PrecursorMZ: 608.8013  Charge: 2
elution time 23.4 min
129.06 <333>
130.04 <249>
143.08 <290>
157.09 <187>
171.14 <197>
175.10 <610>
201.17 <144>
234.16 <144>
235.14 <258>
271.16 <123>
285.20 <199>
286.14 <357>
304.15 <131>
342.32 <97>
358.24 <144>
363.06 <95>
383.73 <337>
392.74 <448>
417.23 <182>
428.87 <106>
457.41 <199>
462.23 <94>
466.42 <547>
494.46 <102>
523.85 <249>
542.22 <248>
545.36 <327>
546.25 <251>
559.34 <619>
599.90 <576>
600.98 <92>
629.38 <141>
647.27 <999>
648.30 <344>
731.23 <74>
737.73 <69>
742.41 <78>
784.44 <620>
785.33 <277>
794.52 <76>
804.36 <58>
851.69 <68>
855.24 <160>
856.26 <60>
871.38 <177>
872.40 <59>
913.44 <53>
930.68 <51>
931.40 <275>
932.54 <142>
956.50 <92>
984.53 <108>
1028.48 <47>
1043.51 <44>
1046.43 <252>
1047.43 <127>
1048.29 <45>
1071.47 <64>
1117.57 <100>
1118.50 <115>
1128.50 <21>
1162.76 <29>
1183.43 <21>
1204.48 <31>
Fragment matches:
a2: 143.08
y1-H2O: 157.09
b2: 171.14
y1: 175.10
b3: 286.14
y2: 304.15
y6 2+: 392.74
y3: 417.23
b8 2+ or y7-H2O 2+: 457.41
y7 2+: 466.42
y8 2+: 523.85
a5: 542.22
y4: 546.25
y9 2+: 559.34
parent-H2O 2+: 599.90
y5-H2O: 629.38
y5: 647.27
y5 isotope: 648.30
y6: 784.44
y6 isotope: 785.33
y7: 931.40
y7 isotope: 932.54
y8-H2O: 1028.48
y8: 1046.43
y8 isotope: 1047.43
y9: 1117.57
Putative peptide: VADFHTELER, probability 99%
Modifications: none | Monoisotopic mass: 1215.5884 Da | Intensity explained: 66% | Bonds covered: 9 of 9 | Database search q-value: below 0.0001

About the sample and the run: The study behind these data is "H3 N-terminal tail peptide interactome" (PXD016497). The sample was prepared from Xenopus laevis. Conditions of this sample: material: egg extract; extract: biotinylated H3.3 N-terminal tail peptide pull-down, streptavidin beads. The protease here was trypsin. Instrument: Orbitrap Fusion; fragmentation: HCD. Fragment tolerance: 0.5 m/z.